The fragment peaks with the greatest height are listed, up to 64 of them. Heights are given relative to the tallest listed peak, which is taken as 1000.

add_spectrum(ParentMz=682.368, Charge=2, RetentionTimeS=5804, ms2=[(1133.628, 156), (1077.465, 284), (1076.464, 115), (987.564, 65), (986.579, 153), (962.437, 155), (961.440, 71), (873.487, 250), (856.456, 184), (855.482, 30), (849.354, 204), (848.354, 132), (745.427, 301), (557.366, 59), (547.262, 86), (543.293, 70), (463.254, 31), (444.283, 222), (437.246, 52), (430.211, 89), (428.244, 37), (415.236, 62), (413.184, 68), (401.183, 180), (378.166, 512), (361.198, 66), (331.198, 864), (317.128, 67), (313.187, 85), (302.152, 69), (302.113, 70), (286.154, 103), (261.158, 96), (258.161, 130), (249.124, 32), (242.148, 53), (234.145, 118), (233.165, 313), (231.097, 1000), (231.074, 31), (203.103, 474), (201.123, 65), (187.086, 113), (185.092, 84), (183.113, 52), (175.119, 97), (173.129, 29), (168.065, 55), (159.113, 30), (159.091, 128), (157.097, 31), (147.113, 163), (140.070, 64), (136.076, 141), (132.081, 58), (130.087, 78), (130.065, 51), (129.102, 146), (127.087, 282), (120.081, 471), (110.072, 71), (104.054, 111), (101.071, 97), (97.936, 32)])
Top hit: TEFIQGMILPSK (confidence 0.99)
Modifications: none
Chemical formula: C62H102N14O18S
Matched intensity: 67%
Backbone bonds with an ion: 9 of 11
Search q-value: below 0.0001
From protein: Activator of Hsp90 ATPase AHSA1-like N-terminal domain-containing protein (NEMVEDRAFT_v1g118846, A7SHS1)
Fragment matches:
101.07 imm. Q
104.05 imm. M
120.08 imm. F
129.10 y1-H2O+
130.09 y1-NH3+
147.11 y1+
157.10 int PS-CO
185.09 int PS
203.10 a2+
231.10 b2+
233.17 int FI-CO
234.15 y2+
242.15 int IQ
261.16 int FI
302.15 int GMI
313.19 y3-H2O+
317.13 int QGM
331.20 y3+
378.17 b3+
415.24 int GMIL
428.24 y8-H2O++
430.21 int IQGM
437.25 y8++
444.28 y4+
557.37 y5+
745.43 y7+
855.48 y8-H2O+
856.46 y8-NH3+
873.49 y8+
986.58 y9+
1133.63 y10+
Probable second peptide in the scan: VWDLGEDGEWR (2+, m/z 681.31): y1+ 175.12, b2+ 286.15, y2+ 361.20, b3+ 401.18, y4+ 547.26, y7+ 848.35, y8+ 961.44, y9+ 1076.46

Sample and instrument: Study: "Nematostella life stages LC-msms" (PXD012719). Origin (species): Nematostella vectensis. Enzyme used for proteolysis: trypsin. How were the spectra acquired? On Q Exactive, using HCD.